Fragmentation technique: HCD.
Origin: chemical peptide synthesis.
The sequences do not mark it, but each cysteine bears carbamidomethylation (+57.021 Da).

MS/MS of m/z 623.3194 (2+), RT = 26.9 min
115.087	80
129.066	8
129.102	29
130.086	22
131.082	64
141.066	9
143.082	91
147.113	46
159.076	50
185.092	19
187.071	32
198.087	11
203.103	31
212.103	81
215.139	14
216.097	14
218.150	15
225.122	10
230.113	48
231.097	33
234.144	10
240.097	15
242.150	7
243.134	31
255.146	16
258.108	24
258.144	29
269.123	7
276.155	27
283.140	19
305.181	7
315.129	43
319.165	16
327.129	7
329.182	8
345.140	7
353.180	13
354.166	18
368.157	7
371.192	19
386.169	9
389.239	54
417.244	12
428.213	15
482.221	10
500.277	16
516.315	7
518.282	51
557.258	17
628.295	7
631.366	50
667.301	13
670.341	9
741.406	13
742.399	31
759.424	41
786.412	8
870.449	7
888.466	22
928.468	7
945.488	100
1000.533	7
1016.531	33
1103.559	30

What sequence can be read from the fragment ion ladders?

From precursor m/z 623.3194 and charge 2+, the neutral mass comes to 1244.624 Da.

y series | from C-terminus | start H2O + H+ (19.018):
y1 147.113: +128.095 = K
y2 276.155: +129.042 = E
y3 389.239: +113.084 = L/I
y4 518.282: +129.043 = E
y5 631.366: +113.084 = L/I
y6 759.424: +128.058 = Q
y7 888.466: +129.042 = E
y8 945.488: +57.022 = G
y9 1016.531: +71.043 = A
y10 1103.559: +87.028 = S
From the final y ion to the whole peptide (MH+): 142.07 = maybe A + A

The b ions, taken from the N-terminus, build up from a proton (1.007):
b2 143.082: +142.075 = maybe A + A
b3 230.113: +87.031 = S

These singly charged ions give only part of the sequence: [142.075 Da]SAGEQLELEK. L = Leu or Ile.

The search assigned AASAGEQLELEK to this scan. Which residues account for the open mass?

142.075 = AA (calculated 142.074)
Peptide mass: 1244.625 Da (calculated).

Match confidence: secure, 99%
Fragment annotation: 115.087 -> a2, 129.066 -> internal-AG, 129.102 -> y1-H2O, 130.086 -> y1-NH3, 131.082 -> internal-AS-CO, 141.066 -> internal-AS-H2O, 143.082 -> b2, 147.113 -> y1, 159.076 -> internal-AS, 187.071 -> internal-GE, 198.087 -> internal-SAG-H2O, 212.103 -> b3-H2O, 215.139 -> internal-LE-CO, 216.097 -> internal-SAG, 225.122 -> internal-LE-H2O, 230.113 -> b3, 240.097 -> internal-EQ-H2O, 242.150 -> internal-QL, 243.134 -> internal-LE, 258.108 -> internal-EQ, 258.144 -> y2-H2O, 276.155 -> y2, 283.140 -> b4-H2O, 315.129 -> internal-GEQ, 345.140 -> internal-SAGE, 353.180 -> internal-EQL-H2O, 371.192 -> internal-EQL, 386.169 -> internal-AGEQ, 389.239 -> y3, 428.213 -> internal-GEQL, 518.282 -> y4, 631.366 -> y5, 742.399 -> y6-NH3, 759.424 -> y6, 870.449 -> y7-H2O, 888.466 -> y7, 928.468 -> y8-NH3, 945.488 -> y8, 1016.531 -> y9, 1103.559 -> y10